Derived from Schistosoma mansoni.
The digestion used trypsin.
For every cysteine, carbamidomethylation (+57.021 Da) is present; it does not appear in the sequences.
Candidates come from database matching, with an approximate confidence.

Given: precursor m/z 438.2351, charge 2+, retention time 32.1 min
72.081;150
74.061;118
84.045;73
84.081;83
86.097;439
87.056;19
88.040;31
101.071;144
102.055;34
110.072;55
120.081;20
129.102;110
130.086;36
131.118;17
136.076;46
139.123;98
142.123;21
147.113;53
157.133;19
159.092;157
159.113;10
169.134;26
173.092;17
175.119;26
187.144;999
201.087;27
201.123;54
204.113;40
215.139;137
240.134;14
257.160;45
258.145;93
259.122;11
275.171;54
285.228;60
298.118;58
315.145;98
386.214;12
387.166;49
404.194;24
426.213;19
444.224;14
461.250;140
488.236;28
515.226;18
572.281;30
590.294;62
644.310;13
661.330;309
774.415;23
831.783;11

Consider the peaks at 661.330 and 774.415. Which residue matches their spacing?
The observed gap, 113.085, agrees with the residue mass of leucine or isoleucine (L/I), 113.084.

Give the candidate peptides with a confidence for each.
TLAEWQK (confidence 0.99)

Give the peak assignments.
74.061 = a1, 84.045 = imm. E-H2O, 84.081 = imm. K-NH3, 86.097 = imm. L/I, 101.071 = imm. Q, 102.055 = imm. E, 129.102 = y1-H2O, 130.086 = y1-NH3, 147.113 = y1, 159.092 = imm. W, 173.092 = AE-CO internal, 187.144 = a2, 201.087 = AE internal, 215.139 = b2, 257.160 = y2-H2O, 258.145 = y2-NH3, 275.171 = y2, 315.145 = WQ internal, 387.166 = AEW internal, 444.224 = y3-NH3, 461.250 = y3, 515.226 = AEWQ internal, 572.281 = y4-H2O, 590.294 = y4, 644.310 = y5-NH3, 661.330 = y5, 774.415 = y6